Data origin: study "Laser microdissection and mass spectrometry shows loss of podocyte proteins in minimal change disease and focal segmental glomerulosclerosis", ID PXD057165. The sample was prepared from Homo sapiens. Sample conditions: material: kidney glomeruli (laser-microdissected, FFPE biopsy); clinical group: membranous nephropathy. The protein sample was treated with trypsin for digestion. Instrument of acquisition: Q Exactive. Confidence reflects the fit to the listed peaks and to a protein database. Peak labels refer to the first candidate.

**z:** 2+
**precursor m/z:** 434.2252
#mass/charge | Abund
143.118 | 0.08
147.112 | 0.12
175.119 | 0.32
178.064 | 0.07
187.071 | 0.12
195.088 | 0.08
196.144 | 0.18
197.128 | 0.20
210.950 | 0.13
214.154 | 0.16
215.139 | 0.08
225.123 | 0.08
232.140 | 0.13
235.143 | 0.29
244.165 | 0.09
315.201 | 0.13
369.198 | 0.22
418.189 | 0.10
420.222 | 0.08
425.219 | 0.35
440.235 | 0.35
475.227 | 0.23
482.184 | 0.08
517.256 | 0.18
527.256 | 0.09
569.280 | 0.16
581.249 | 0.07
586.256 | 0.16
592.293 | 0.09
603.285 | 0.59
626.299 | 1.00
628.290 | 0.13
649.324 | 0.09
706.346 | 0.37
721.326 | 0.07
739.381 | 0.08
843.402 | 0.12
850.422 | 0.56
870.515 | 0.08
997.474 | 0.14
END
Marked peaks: 175.119: y1, 232.140: y2, 369.198: y3, 440.235: y4, 569.280: y5, 626.299: y6, 739.381: y7, 225.123: b2-NH3, 214.154: a2, 425.219: prec-H2O^2
Interpretation: QLGEAHGR (99%)
Chemical formula: C35H58N14O12 | Monoisotopic mass: 866.4359 Da | Matched intensity: 37%